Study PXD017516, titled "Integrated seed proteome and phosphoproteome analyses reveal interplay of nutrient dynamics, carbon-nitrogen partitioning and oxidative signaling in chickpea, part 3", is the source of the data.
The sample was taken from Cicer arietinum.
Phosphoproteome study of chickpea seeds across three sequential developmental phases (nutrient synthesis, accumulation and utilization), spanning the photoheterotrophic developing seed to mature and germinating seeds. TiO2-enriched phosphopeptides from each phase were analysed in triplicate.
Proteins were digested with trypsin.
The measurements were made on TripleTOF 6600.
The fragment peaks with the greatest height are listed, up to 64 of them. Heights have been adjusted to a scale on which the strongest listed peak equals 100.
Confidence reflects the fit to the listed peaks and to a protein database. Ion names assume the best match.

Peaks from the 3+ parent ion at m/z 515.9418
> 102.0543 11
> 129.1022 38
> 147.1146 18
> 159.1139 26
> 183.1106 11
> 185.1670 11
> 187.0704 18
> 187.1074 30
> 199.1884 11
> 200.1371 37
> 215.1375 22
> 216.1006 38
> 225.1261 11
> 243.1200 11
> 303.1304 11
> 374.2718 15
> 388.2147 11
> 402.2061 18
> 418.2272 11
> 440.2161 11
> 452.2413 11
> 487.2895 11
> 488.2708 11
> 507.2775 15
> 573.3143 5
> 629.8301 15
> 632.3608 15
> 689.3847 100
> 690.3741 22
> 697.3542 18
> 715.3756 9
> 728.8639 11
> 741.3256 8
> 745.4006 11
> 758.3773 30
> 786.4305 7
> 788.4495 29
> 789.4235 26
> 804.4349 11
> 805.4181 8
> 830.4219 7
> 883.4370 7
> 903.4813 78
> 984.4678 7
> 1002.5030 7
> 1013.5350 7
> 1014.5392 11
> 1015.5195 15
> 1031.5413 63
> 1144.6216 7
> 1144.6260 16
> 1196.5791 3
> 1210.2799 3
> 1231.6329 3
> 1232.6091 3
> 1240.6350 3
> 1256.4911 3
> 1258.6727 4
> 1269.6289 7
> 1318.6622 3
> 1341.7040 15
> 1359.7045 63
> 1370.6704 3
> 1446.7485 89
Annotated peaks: y1+ +K at 147.1146, y3+ +VK at 374.2718, y5+ +EE at 632.3608, y6+ +G at 689.3847, y7+ +V at 788.4495, y8+ +D at 903.4813, y8++ at 452.2413, y9+ +Q at 1031.5413, y10+ +I at 1144.6216, y11+ +N at 1258.6727, y11++ at 629.8301, y12+ +T at 1359.7045, y13+ +S at 1446.7485, b2+ +VS at 187.1074, b4+ +TN at 402.2061, b7+ +IQD at 758.3773, y1-H2O+ at 129.1022, y9-H2O+ at 1013.5350, y11-H2O+ at 1240.6350, y12-H2O+ at 1341.7040, y13-NH3++ at 715.3756, a2+ at 159.1139, GE internal at 187.0704, STN internal at 303.1304, immonium E at 102.0543
Best hit: VSTNIQDVGEEVKK (0.99)
Mods: none | Chemical formula: C65H112N18O25 | Calculated monoisotopic mass: 1544.8046 Da | Precursor error: -0.7 ppm | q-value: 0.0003 | Protein match: Sorbitol dehydrogenase (LOC101503369, A0A1S2Z296) | Position in protein: 238-251